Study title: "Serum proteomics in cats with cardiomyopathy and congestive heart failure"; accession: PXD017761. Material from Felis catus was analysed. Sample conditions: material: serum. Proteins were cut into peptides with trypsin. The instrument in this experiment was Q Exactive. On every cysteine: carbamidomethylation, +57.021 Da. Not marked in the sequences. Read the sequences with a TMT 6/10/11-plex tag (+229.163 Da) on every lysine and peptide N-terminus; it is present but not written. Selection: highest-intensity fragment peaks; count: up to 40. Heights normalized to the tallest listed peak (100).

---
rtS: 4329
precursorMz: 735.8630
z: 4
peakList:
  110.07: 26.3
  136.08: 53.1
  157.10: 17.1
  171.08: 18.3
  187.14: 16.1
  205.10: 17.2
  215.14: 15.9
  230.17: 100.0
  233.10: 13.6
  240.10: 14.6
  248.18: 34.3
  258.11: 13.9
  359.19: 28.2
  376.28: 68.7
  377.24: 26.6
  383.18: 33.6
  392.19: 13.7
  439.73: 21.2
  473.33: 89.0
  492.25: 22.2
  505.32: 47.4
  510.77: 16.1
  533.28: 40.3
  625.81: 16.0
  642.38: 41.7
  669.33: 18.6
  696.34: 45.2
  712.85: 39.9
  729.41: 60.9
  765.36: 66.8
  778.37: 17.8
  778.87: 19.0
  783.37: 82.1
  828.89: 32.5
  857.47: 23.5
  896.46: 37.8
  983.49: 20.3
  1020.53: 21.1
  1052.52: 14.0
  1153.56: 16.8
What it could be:
1. DSTYSLSSTLTMSSTEYQSHEK	secure
Calculated mass: 2939.4112 Da
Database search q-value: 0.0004
Neutral mass: 2939.423 Da
Residues whose order the peaks leave open: D1-T3, S8-L10, T15-E16
Peak assignments: [(110.07, "imm H"), (136.08, "imm Y"), (187.14, "internal-TL-CO"), (205.10, "internal-TM-CO"), (215.14, "internal-TL"), (230.17, "whole tag"), (233.10, "internal-TM"), (376.28, "y1"), (505.32, "y2"), (510.77, "y6(2+)"), (533.28, "b3"), (625.81, "y8(2+)"), (642.38, "y3"), (669.33, "y9(2+)"), (696.34, "b4"), (712.85, "y10(2+)"), (729.41, "y4"), (765.36, "b5-H2O"), (778.37, "y11(2+)"), (778.87, "y11(2+) M+1"), (783.37, "b5"), (828.89, "y12(2+)"), (857.47, "y5"), (896.46, "b6"), (983.49, "b7"), (1020.53, "y6"), (1052.52, "b8-H2O"), (1153.56, "b9-H2O")]